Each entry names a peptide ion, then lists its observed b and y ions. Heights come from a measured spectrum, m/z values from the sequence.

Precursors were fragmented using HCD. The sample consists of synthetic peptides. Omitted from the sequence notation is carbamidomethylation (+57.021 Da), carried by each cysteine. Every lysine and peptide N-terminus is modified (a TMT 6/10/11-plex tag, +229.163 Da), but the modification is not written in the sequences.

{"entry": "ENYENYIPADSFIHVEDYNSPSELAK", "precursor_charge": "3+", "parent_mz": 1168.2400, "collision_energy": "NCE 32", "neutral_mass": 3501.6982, "mz": [359.213, 376.276, 447.313, 473.256, 560.397, 636.319, 689.440, 765.362, 776.472, 859.433, 873.524, 879.405, 915.975, 960.556, 961.960, 1011.494, 1033.026, 1042.468, 1074.599, 1076.015, 1133.529, 1155.552, 1174.584, 1215.060, 1237.663, 1352.690, 1438.669, 1481.732, 1580.801], "intensity": [800, 3799, 1400, 500, 1400, 800, 400, 1300, 600, 3201, 5400, 2100, 600, 3301, 3501, 2200, 1000, 4099, 2800, 1600, 1700, 10000, 1400, 500, 2100, 1200, 500, 2700, 900], "ion": ["b1", "y1", "y2", "b2", "y3", "b3", "y4", "b4", "y5", "y13^2", "y6", "b5", "y14^2", "y7", "b14^2", "b15^2", "y16^2", "b6", "y8", "b16^2", "b17^2", "b7", "y19^2", "b18^2", "y9", "y10", "b10", "y11", "y12"]}

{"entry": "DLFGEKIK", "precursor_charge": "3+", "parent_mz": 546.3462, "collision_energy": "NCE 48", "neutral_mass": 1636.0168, "mz": [345.197, 376.276, 423.812, 458.281, 488.334, 489.360, 516.845, 574.839, 590.379, 605.350, 646.921, 662.371, 791.414, 846.618, 1032.682], "intensity": [10000, 4299, 400, 2900, 100, 2000, 600, 500, 500, 1500, 500, 1100, 1600, 100, 200], "ion": ["b1", "y1", "y3^2", "b2", "y4^2", "y2", "y5^2", "b6^2", "y6^2", "b3", "y7^2", "b4", "b5", "y3", "y5"]}

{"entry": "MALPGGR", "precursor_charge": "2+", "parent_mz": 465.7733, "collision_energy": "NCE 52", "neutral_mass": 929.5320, "mz": [175.119, 232.140, 289.162, 361.211, 386.215, 432.248, 499.299, 545.332, 570.336], "intensity": [5200, 500, 400, 8799, 3501, 10000, 400, 2400, 700], "ion": ["y1", "y2", "y3", "b1", "y4", "b2", "y5", "b3", "y6"]}

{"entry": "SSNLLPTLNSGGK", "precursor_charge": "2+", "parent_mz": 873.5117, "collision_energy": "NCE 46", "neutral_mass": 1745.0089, "mz": [317.202, 376.276, 404.234, 433.297, 518.277, 577.351, 631.361, 691.394, 744.445, 804.478, 905.525, 942.546, 1002.578], "intensity": [1899, 600, 2400, 800, 10000, 1000, 3501, 800, 1100, 400, 200, 100, 700], "ion": ["b1", "y1", "b2", "y2", "b3", "y4", "b4", "y5", "b5", "y6", "y7", "b7", "y8"]}

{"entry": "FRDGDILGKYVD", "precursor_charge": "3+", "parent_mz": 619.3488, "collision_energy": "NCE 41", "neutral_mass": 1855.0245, "mz": [267.173, 324.687, 410.711, 467.253, 523.795, 552.306, 730.935, 810.456, 820.415, 923.540, 933.499, 1036.624, 1046.583, 1103.605], "intensity": [400, 1300, 10000, 500, 500, 400, 400, 2500, 3000, 1100, 1000, 1200, 600, 1200], "ion": ["b2^2", "b3^2", "b5^2", "b6^2", "b7^2", "b8^2", "b9^2", "y5", "b5", "y6", "b6", "y7", "b7", "b8"]}